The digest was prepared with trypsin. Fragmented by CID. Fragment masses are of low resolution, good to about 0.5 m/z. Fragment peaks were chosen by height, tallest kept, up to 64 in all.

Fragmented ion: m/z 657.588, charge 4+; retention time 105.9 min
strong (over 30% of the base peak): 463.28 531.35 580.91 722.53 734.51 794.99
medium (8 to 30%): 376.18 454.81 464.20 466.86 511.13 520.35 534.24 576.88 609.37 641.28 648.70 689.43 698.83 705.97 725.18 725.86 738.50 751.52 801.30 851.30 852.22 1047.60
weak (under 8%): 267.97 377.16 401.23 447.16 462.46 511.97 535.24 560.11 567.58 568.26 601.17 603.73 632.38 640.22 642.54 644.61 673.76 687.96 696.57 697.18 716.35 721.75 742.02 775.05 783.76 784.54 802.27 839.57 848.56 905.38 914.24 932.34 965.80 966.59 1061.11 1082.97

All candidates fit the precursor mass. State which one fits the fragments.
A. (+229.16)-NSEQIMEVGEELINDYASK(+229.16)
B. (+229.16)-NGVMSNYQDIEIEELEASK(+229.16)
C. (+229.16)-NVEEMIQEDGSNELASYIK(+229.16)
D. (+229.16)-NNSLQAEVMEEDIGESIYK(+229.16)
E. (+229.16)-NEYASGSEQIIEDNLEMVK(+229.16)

A, (+229.16)-NSEQIMEVGEELINDYASK(+229.16). b and y ions with a match: 18 for A, 6 for B, 2 for C, 4 for D and 4 for E.

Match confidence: 99%
Labelled peaks: 376.18 -> y1+; 377.16 -> y1+ 13C; 463.28 -> y2+; 464.20 -> y2+ 13C; 466.86 -> b6++; 520.35 -> y7++; 531.35 -> b7++; 534.24 -> y3+; 535.24 -> y3+ 13C; 560.11 -> b3+; 576.88 -> y8++; 580.91 -> b8++; 609.37 -> b9++; 641.28 -> y9++; 673.76 -> b10++; 705.97 -> y10++; 734.51 -> y11++; 738.50 -> b11++; 783.76 -> y12++; 794.99 -> b12++; 801.30 -> b5+; 802.27 -> b5+ 13C; 848.56 -> y13++; 851.30 -> b13++; 932.34 -> b6+; 1047.60 -> b16++; 1082.97 -> b17++